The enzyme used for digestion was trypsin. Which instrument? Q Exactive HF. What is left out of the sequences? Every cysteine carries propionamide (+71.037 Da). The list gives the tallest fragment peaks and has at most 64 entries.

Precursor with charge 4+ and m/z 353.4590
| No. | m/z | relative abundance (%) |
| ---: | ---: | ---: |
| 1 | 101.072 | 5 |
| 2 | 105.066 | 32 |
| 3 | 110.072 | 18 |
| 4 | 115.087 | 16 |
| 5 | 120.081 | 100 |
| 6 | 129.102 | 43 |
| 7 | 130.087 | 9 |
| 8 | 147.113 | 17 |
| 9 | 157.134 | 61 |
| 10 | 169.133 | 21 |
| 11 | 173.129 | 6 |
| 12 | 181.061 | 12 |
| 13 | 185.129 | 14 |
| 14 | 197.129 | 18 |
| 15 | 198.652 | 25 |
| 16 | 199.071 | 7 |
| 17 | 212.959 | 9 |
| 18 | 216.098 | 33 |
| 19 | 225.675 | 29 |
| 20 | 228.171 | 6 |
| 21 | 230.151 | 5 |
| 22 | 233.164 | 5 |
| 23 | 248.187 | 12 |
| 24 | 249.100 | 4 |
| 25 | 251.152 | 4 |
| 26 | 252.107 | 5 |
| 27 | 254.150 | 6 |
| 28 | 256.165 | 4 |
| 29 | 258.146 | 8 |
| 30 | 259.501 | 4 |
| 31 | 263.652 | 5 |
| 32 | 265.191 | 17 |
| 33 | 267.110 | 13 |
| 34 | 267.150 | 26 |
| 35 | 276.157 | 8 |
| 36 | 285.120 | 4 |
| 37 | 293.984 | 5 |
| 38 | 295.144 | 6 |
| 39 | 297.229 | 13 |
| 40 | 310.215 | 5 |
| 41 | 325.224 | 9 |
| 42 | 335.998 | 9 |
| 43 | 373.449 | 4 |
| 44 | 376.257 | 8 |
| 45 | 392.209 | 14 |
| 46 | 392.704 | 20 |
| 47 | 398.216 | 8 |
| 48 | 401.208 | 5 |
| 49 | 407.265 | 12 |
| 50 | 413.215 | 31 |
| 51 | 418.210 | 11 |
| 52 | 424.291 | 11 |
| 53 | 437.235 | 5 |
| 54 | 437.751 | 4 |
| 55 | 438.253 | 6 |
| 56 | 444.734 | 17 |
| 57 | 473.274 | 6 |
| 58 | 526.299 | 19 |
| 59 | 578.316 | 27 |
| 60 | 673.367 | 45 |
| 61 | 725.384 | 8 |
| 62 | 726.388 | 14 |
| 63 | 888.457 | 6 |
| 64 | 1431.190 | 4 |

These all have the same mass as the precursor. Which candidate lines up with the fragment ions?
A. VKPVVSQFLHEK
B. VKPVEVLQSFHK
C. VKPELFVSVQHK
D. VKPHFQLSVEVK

Option A, VKPVVSQFLHEK. The number of matched b and y ions is 11 for A, 4 for B, 3 for C and 3 for D.

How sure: 0.99
Labelled peaks: 147.11 [y1]; 276.16 [y2]; 413.22 [y3]; 526.30 [y4]; 263.65 [y4++]; 673.37 [y5]; 888.46 [y7]; 444.73 [y7++]; 228.17 [b2]; 325.22 [b3]; 424.29 [b4]; 129.10 [y1-H2O]; 130.09 [y1-NH3]; 258.15 [y2-H2O]; 392.21 [y6-H2O++]; 392.70 [y6-NH3++]; 407.27 [b4-NH3]; 297.23 [a3]; 398.22 [internal FLH]; 101.07 [imm. Q]; 110.07 [imm. H]; 120.08 [imm. F]